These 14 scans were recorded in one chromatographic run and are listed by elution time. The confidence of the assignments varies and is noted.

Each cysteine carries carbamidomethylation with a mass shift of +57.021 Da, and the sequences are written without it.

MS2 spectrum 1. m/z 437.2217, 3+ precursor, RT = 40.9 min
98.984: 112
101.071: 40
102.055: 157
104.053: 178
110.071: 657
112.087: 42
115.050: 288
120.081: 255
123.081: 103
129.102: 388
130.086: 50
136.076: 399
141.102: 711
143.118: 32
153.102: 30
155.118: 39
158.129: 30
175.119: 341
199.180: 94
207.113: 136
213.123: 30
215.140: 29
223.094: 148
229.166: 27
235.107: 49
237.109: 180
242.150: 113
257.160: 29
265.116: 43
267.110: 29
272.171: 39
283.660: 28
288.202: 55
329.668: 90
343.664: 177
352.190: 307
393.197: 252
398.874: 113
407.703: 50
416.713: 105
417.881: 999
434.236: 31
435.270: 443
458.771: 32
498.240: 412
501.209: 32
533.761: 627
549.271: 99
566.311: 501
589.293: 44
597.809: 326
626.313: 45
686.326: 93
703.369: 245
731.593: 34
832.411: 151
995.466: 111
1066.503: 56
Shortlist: {"K(+114.04)AYEHMFLR isolated at M+1": "firm, 99%"}
Calculated monoisotopic mass: 1307.6445 Da
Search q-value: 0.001
Assigned peaks: 110.07: immonium H; 533.76: y(8)^2+; 566.31: y(4); 435.27: y(3); 498.24: y(7)^2+; 136.08: immonium Y; 175.12: y(1); 352.19: y(5)^2+; 120.08: immonium F; 703.37: y(5); 104.05: immonium M; 102.06: immonium E; 832.41: y(6); 207.11: int(AY-CO); 995.47: y(7); 416.71: y(6)^2+; 1066.50: y(8); 288.20: y(2); 407.70: y(6)-H2O^2+; 235.11: int(AY); 112.09: immonium R-NH3; 501.21: int(AYEH); 267.11: int(EH); 283.66: y(4)^2+

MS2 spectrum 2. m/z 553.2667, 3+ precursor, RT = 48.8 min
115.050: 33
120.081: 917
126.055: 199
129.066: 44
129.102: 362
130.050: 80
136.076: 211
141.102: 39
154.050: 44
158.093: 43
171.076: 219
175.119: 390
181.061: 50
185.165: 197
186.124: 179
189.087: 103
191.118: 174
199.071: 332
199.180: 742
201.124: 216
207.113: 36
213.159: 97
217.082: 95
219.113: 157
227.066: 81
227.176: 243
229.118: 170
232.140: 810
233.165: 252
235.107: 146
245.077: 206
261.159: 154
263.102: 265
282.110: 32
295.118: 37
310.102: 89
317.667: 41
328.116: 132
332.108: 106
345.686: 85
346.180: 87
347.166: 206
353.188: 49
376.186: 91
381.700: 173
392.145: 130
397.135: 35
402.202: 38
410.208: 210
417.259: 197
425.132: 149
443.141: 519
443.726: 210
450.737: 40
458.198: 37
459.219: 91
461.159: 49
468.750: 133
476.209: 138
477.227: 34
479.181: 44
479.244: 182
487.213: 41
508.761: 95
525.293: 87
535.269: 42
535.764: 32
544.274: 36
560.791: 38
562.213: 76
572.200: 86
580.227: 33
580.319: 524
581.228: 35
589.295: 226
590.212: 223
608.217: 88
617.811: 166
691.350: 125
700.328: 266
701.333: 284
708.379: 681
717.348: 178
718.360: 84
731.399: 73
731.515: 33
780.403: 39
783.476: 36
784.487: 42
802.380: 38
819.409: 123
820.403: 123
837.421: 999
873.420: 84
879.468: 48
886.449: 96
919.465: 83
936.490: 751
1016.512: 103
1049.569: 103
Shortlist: {"ESEDFIVEQYK(+114.04)R isolated at M+1": "firm, 99%"}
Calculated monoisotopic mass: 1655.7791 Da
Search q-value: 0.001
Assigned peaks: 837.42: y(5); 120.08: immonium F; 936.49: y(6); 708.38: y(4); 580.32: y(3); 443.14: b(4)-H2O; 175.12: y(1); 199.07: b(2)-H2O; 263.10: int(DF); 233.17: int(FI-CO); 590.21: b(5)-H2O; 201.12: int(VE-CO); 136.08: immonium Y; 410.21: y(5)-H2O^2+; 245.08: int(ED); 185.17: int(IV-CO); 417.26: y(2); 229.12: int(VE); 261.16: int(FI); 235.11: int(DF-CO); 468.75: y(6)^2+; 328.12: b(3)-H2O; 392.15: int(EDF); 691.35: y(4)-NH3; 820.40: y(5)-NH3; 819.41: y(5)-H2O; 332.11: int(SED); 1049.57: y(7); 189.09: a(2); 213.16: int(IV); 217.08: b(2); 376.19: int(DFI); 608.22: b(5); 525.29: y(7)^2+; 346.18: y(4)-NH3^2+; 919.47: y(6)-NH3; 227.07: int(ED-H2O); 158.09: y(1)-NH3; 581.23: a(5) M+1; 580.23: a(5)

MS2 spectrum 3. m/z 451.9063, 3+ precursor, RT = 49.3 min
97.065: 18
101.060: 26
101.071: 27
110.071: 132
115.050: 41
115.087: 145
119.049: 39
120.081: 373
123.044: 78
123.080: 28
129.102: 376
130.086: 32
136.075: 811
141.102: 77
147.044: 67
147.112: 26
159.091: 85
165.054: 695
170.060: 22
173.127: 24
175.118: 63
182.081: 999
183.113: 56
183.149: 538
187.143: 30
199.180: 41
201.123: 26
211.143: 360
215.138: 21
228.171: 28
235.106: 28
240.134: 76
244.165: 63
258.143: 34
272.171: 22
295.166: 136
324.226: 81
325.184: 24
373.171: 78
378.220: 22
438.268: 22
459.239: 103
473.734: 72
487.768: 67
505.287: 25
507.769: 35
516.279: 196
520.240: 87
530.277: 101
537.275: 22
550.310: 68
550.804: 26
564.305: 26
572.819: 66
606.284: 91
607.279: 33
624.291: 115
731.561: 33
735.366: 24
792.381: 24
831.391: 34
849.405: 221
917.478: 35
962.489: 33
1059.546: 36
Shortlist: {"KEDFSK(+114.04)PIIY": "firm, 99%"}
Calculated monoisotopic mass: 1352.6976 Da
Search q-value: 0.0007
Assigned peaks: 182.08: y(1); 136.08: immonium Y; 183.15: int(PI-CO); 120.08: immonium F; 211.14: int(PI); 849.41: b(6); 295.17: y(2); 530.28: b(8)^2+; 520.24: b(4); 324.23: int(PII); 373.17: b(3); 240.13: b(2)-H2O; 473.73: b(7)^2+; 1059.55: b(8); 831.39: b(6)-H2O; 258.14: b(2); 607.28: b(5); 235.11: int(FS)

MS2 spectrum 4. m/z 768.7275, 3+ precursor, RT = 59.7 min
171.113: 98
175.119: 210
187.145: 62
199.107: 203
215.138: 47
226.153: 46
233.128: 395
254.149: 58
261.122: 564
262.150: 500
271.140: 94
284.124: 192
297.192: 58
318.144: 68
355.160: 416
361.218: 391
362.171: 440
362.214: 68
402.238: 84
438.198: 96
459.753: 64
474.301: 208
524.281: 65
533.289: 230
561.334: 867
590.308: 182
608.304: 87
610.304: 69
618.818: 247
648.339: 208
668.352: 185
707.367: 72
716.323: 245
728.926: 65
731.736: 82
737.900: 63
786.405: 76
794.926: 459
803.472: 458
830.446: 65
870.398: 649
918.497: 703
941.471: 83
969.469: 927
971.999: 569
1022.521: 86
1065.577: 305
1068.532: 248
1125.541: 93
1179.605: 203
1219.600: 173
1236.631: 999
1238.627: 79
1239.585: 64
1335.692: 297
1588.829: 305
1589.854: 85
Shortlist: {"YPTPGEAPGVVGNFN(+0.98)K(+114.04)SIVSR": "good, 90%"}
Calculated monoisotopic mass: 2303.1546 Da
Assigned peaks: 1236.63: y(10); 969.47: b(10); 561.33: y(5); 918.50: y(7); 870.40: b(9); 972.00: y(18)^2+; 261.12: b(2); 262.15: y(2); 794.93: y(14)^2+; 803.47: y(6); 362.17: b(3); 355.16: int(PGEA); 233.13: a(2); 361.22: y(3); 1065.58: y(8); 1588.83: y(14); 1335.69: y(11); 1068.53: b(11); 618.82: y(10)^2+; 716.32: b(7); 533.29: y(8)^2+; 175.12: y(1); 474.30: y(4); 648.34: y(18)^3+; 1179.61: y(9); 199.11: int(PT); 284.12: int(PGE); 668.35: y(11)^2+; 590.31: y(9)^2+; 1219.60: y(10)-NH3; 171.11: int(PT-CO); 271.14: int(VGN); 1022.52: y(19)^2+; 402.24: y(6)^2+; 941.47: a(10); 786.41: y(14)-NH3^2+; 610.30: y(10)-NH3^2+; 830.45: y(15)^2+; 524.28: y(8)-H2O^2+; 1239.59: b(13); 459.75: y(7)^2+; 254.15: int(PGV)

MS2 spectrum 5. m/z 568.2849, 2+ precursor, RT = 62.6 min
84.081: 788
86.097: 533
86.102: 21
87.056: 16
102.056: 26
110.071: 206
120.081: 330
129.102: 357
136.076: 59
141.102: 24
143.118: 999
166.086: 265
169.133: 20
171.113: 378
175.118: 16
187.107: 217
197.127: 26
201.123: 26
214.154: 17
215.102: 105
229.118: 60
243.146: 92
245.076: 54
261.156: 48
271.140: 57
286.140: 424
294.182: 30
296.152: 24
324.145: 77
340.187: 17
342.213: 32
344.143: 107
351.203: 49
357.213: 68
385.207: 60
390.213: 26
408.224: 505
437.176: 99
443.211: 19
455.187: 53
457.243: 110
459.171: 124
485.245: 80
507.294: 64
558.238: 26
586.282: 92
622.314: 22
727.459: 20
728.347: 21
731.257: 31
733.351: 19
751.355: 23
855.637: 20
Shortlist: {"GLDVEDVK(+114.04)F": "firm, 99%"}
Calculated monoisotopic mass: 1134.5557 Da
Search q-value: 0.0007
Assigned peaks: 143.12: a(2); 86.10: immonium L/I; 408.22: y(2); 286.14: b(3); 171.11: b(2); 120.08: immonium F; 166.09: y(1); 187.11: int(DV-CO); 459.17: int(DVED); 457.24: int(DVK(+114.04)); 344.14: int(DVE); 215.10: int(DV); 586.28: int(EDVK(+114.04)); 357.21: a(4); 507.29: y(3); 385.21: b(4); 229.12: int(LD); 245.08: int(ED); 342.21: int(VK(+114.04)); 390.21: y(2)-H2O; 201.12: int(LD-CO); 102.06: immonium E; 751.36: y(5); 622.31: y(4); 728.35: b(7); 443.21: int(VEDV); 733.35: y(5)-H2O

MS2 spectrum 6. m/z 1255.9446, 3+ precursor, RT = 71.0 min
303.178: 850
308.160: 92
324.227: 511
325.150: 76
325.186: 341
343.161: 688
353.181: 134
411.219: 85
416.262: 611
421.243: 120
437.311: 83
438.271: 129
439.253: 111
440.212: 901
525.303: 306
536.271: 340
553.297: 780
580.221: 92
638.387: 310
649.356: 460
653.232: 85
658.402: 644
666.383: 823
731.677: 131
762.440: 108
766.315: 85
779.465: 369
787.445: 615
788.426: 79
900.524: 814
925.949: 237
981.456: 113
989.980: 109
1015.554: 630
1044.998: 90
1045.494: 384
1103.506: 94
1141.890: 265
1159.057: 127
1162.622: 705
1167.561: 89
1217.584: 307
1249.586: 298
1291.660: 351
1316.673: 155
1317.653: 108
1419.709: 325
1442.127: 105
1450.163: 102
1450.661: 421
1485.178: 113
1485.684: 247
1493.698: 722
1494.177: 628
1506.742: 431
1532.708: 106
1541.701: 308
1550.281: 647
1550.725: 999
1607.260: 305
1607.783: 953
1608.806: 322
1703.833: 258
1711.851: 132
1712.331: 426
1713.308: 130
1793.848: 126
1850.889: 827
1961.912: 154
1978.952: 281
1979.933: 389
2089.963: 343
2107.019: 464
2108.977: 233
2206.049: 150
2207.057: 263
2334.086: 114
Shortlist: {"DLNPLILSNCQYQVQQGGETSQEFDLEK(+114.04)IQR isolated at M+1": "tentative, 60%", "DLNPLILSN(+0.98)CQYQVQQGGETSQEFDLEK(+114.04)IQR": "speculative, 15%", "DLNPLILSNCQYQVQ(+0.98)QGGETSQEFDLEK(+114.04)IQR": "speculative, 5%", "DLNPLILSNCQYQ(+0.98)VQQGGETSQEFDLEK(+114.04)IQR": "speculative, 5%"}
A deamidated peptide is hard to tell from a heavier isotope of the unmodified one.
Assigned peaks (first sequence): 1607.78: y(12); 440.21: b(4); 303.18: y(2); 1850.89: y(15); 666.38: b(6); 900.52: y(6); 553.30: b(5); 1493.70: y(24)^2+; 1162.62: y(8); 343.16: b(3); 658.40: y(4); 1015.55: y(7); 787.45: y(5); 416.26: y(3); 324.23: int(PLI); 2107.02: y(17); 649.36: b(6)-NH3; 1506.74: y(11); 1450.66: y(23)^2+ M+1; 1045.49: y(17)-NH3^2+; 779.47: b(7); 1291.66: y(9); 2089.96: y(17)-NH3; 325.19: int(LNP); 536.27: b(5)-NH3; 1419.71: y(10); 638.39: a(6); 1541.70: y(25)-NH3^2+; 525.30: a(5); 1249.59: parent-H2O^3+; 1978.95: y(16); 2207.06: y(18) M+1; 1485.68: y(24)-NH3^2+ M+1; 925.95: y(15)^2+; 1961.91: y(16)-NH3; 2206.05: y(18); 1711.85: y(28)^2+; 438.27: int(LNPL); 1159.06: y(19)-NH3^2+; 1793.85: y(14); 2334.09: y(19); 981.46: y(16)-NH3^2+; 1485.18: y(24)-NH3^2+; 989.98: y(16)^2+; 762.44: b(7)-NH3; 1450.16: y(23)^2+; 580.22: int(CQYQ); 1045.00: y(17)-H2O^2+; 1167.56: y(19)^2+; 437.31: int(PLIL); 325.15: b(3)-H2O

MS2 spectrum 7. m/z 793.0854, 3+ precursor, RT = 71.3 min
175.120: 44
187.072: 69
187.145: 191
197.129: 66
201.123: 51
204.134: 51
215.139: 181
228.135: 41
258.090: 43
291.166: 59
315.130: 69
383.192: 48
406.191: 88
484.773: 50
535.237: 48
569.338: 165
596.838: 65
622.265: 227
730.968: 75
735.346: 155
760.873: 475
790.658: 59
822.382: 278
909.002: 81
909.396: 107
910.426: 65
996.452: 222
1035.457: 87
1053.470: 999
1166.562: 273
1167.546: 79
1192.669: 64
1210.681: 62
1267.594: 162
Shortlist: {"LNK(+114.04)VLQDALTIGSSSLSEDSGK isolated at M+1": "good, 90%"}
Calculated monoisotopic mass: 2375.2180 Da
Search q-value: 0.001
Assigned peaks: 1053.47: y(11); 822.38: y(8); 1166.56: y(12); 622.27: y(6); 996.45: y(10); 187.15: int(LT-CO); 215.14: int(LT); 569.34: b(4); 1267.59: y(13); 735.35: y(7); 406.19: y(4); 1035.46: y(11)-H2O; 315.13: int(QDA); 187.07: int(DA); 197.13: int(LT-H2O); 596.84: b(10)-H2O^2+; 1192.67: b(10)-H2O; 1210.68: b(10); 291.17: y(3); 201.12: int(SL); 204.13: y(2); 535.24: y(5); 228.14: b(2)

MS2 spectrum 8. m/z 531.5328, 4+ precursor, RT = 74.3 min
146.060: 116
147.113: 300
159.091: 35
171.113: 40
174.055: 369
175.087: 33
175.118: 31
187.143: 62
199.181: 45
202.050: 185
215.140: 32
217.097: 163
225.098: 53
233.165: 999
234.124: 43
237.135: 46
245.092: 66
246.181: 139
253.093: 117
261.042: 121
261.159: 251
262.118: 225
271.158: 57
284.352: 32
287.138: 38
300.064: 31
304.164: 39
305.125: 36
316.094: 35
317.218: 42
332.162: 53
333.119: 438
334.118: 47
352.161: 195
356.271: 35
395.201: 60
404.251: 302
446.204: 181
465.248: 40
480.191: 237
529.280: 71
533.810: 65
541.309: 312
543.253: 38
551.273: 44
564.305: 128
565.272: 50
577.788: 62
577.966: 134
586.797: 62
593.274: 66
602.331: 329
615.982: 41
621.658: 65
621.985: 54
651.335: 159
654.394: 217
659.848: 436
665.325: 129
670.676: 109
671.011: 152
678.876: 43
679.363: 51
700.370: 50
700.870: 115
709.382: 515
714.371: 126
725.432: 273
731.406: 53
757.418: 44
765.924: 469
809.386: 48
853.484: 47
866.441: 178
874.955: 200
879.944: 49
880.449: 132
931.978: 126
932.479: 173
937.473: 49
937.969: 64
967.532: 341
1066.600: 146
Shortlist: {"LFNW(+31.99)IVDHVNQALHSAVK": "good, 90%"}
Calculated monoisotopic mass: 2122.0960 Da
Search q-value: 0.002
Assigned peaks: 233.17: a(2); 709.38: y(13)^2+; 765.92: y(14)^2+; 333.12: int(NW(+31.99)); 659.85: y(12)^2+; 967.53: y(9); 602.33: y(11)^2+; 541.31: y(5); 404.25: y(4); 147.11: y(1); 725.43: y(7); 261.16: b(2); 480.19: int(FNW(+31.99)); 262.12: int(FN); 654.39: y(6); 874.96: y(15)^2+; 352.16: int(VDH); 446.20: int(NW(+31.99)I); 866.44: y(15)-NH3^2+; 932.48: y(16)^2+ M+1; 651.34: y(12)-NH3^2+; 671.01: y(17)^3+ M+1; 1066.60: y(10); 246.18: y(2); 931.98: y(16)^2+; 253.09: int(DH); 700.87: y(13)-NH3^2+; 670.68: y(17)^3+; 593.27: b(4); 533.81: y(10)^2+; 621.66: y(16)^3+; 395.20: int(HSAV); 271.16: y(5)^2+; 332.16: int(W(+31.99)I); 225.10: int(HS); 700.37: y(13)-H2O^2+; 853.48: y(8); 237.14: int(HV); 757.42: y(14)-NH3^2+; 234.12: int(FN-CO); 317.22: y(3); 171.11: int(AV); 465.25: int(IVDH); 304.16: int(W(+31.99)I-CO); 305.13: int(NW(+31.99)-CO); 159.09: immonium W

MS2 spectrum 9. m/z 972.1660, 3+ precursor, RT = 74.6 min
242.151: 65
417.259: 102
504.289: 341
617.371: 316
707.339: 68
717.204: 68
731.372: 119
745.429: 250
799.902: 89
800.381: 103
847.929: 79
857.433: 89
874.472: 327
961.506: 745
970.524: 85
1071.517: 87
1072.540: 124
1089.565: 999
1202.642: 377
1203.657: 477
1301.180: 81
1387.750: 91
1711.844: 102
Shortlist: {"GQQDEALQSLKEAEALIQSEQLSK(+114.04)R isolated at M+1": "tentative, 60%", "GQQDEALQ(+0.98)SLKEAEALIQSEQLSK(+114.04)R": "speculative, 15%", "GQ(+0.98)QDEALQSLKEAEALIQSEQLSK(+114.04)R": "speculative, 10%", "GQQ(+0.98)DEALQSLKEAEALIQSEQLSK(+114.04)R": "speculative, 5%"}
A deamidated peptide is hard to tell from a heavier isotope of the unmodified one.
Assigned peaks (first sequence): 1089.57: y(8); 961.51: y(7); 1202.64: y(9); 504.29: y(3); 874.47: y(6); 617.37: y(4); 745.43: y(5); 1072.54: y(8)-NH3; 1711.84: b(16); 417.26: y(2); 970.52: y(16)-NH3^2+; 242.15: int(LQ)

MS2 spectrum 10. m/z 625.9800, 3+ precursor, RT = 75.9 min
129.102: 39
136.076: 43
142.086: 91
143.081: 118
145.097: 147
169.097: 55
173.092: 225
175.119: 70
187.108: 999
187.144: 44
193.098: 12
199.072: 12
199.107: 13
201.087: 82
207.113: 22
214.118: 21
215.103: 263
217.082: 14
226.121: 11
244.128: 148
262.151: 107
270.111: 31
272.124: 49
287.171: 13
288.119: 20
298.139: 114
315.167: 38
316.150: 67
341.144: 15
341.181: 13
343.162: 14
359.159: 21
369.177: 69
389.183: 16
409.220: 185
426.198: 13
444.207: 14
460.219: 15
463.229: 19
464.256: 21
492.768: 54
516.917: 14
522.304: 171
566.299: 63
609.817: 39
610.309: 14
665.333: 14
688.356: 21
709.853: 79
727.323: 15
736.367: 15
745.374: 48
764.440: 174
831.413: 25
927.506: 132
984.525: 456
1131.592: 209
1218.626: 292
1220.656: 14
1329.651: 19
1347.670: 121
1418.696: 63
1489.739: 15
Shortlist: {"N(+0.98)VTAAAESFGYK(+114.04)IFSR": "good, 90%"}
Calculated monoisotopic mass: 1874.9163 Da
Assigned peaks: 187.11: a(2); 984.53: y(7); 1218.63: y(9); 215.10: b(2); 173.09: int(TA); 1131.59: y(8); 409.22: y(3); 764.44: y(5); 522.30: y(4); 244.13: int(TAA); 145.10: int(TA-CO); 927.51: y(6); 1347.67: y(10); 143.08: int(AA); 298.14: b(3)-H2O; 262.15: y(2); 201.09: int(AE); 709.85: y(11)^2+; 175.12: y(1); 369.18: b(4)-H2O; 316.15: b(3); 1418.70: y(11); 566.30: y(8)^2+; 492.77: y(7)^2+; 272.12: int(AAE); 745.37: y(12)^2+; 136.08: immonium Y; 609.82: y(9)^2+; 315.17: int(TAAA); 270.11: int(AES-H2O); 831.41: y(14)^2+; 359.16: int(AAES); 464.26: y(6)^2+; 214.12: int(AAA); 288.12: int(AES); 463.23: int(GYK(+114.04)); 1329.65: y(10)-H2O; 1489.74: y(12); 727.32: b(8)-H2O; 736.37: y(12)-H2O^2+; 343.16: int(AAAE); 665.33: y(10)-H2O^2+; 217.08: int(ES); 199.07: int(ES-H2O); 226.12: int(TAA-H2O)

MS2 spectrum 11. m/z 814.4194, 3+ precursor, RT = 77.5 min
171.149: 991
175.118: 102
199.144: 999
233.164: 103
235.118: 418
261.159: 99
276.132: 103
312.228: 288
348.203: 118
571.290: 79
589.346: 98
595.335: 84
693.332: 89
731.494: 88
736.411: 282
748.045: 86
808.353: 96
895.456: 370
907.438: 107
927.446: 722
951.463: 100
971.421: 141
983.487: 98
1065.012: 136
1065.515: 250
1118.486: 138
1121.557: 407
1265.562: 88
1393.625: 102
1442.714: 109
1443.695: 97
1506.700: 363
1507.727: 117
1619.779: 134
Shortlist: {"VVIFQPHILQFFYDNM(+15.99)KER isolated at M+1": "firm, 99%"}
Calculated monoisotopic mass: 2439.2409 Da
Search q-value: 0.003
Assigned peaks: 199.14: b(2); 171.15: a(2); 927.45: y(14)^2+; 235.12: int(PH); 1121.56: y(17)^2+; 895.46: y(14)-CH4SO^2+; 1506.70: y(11); 312.23: b(3); 736.41: int(PHILQF); 1065.52: y(16)^2+ M+1; 971.42: y(7); 1118.49: y(8); 1065.01: y(16)^2+; 1619.78: y(12); 348.20: int(PHI); 276.13: int(FQ); 233.16: int(IF-CO); 175.12: y(1); 1393.63: y(10); 261.16: int(IF); 589.35: int(PHILQ); 808.35: y(6); 693.33: y(5); 1265.56: y(9); 748.05: y(17)^3+

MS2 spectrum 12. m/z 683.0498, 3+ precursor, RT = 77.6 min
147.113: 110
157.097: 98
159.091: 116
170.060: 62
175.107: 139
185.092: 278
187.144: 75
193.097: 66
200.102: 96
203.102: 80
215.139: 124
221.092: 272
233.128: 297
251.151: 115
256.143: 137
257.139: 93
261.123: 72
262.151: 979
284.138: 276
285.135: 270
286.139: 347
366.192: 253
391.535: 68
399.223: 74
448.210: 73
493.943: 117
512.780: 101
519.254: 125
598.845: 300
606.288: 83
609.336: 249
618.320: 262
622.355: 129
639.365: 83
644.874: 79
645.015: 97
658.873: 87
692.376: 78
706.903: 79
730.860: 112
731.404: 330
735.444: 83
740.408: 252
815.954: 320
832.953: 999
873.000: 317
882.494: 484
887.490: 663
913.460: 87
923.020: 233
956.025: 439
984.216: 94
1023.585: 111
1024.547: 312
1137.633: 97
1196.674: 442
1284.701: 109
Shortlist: {"TTTLAFKFLHGVIVAADSR": "firm, 99%"}
Calculated monoisotopic mass: 2046.1262 Da
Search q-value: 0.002
Assigned peaks: 262.15: y(2); 887.49: y(9); 286.14: b(3)-H2O; 731.40: y(7); 815.95: y(15)^2+; 1024.55: y(10); 185.09: b(2)-H2O; 618.32: y(6); 609.34: b(11)^2+; 923.02: y(17)^2+; 175.11: a(2); 519.25: y(5); 215.14: int(TL); 251.15: int(LH); 1023.59: b(9); 1284.70: y(12); 512.78: y(10)^2+; 157.10: int(GV); 1137.63: y(11); 658.87: b(12)^2+; 203.10: b(2); 706.90: y(13)^2+; 187.14: int(TL-CO); 399.22: b(4)-H2O; 448.21: y(4)

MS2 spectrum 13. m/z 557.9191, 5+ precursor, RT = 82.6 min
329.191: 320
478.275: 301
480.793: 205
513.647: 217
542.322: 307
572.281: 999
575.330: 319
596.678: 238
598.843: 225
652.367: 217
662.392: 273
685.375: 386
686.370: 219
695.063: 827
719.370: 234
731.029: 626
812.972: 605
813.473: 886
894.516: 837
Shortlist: {"KQEWIQAIYSTIHLLKLGSPPPHK isolated at M+1": "good, 90%"}
Calculated monoisotopic mass: 2783.5487 Da
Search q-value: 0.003
Assigned peaks: 572.28: b(4); 813.47: y(15)^2+ M+1; 894.52: y(16)^2+; 812.97: y(15)^2+; 685.38: b(5); 575.33: y(5); 542.32: y(15)^3+; 478.28: y(4); 662.39: y(12)^2+; 596.68: y(16)^3+; 719.37: y(7); 480.79: y(9)^2+

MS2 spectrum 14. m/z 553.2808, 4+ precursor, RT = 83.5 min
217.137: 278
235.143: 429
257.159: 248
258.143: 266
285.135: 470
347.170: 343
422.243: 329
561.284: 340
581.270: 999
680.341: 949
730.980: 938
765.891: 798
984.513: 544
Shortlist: {"KW(+31.99)SFVYVFHTLGQYFQK": "speculative, 35%"}
Assigned peaks: 581.27: b(4); 680.34: b(5); 765.89: y(12)^2+; 984.51: y(8); 285.14: int(FH); 347.17: b(2); 561.28: y(9)^2+; 422.24: y(3); 258.14: y(2)-NH3; 257.16: y(2)-H2O

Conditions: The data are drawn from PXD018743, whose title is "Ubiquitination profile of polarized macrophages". The sample was obtained from Mus musculus. Experimental condition: material: macrophages; treatment: lipopolysaccharide; extract: K-ε-GG ubiquitin remnant peptide enrichment. The peptides result from digestion with trypsin. How were the spectra acquired? On Q Exactive, using HCD.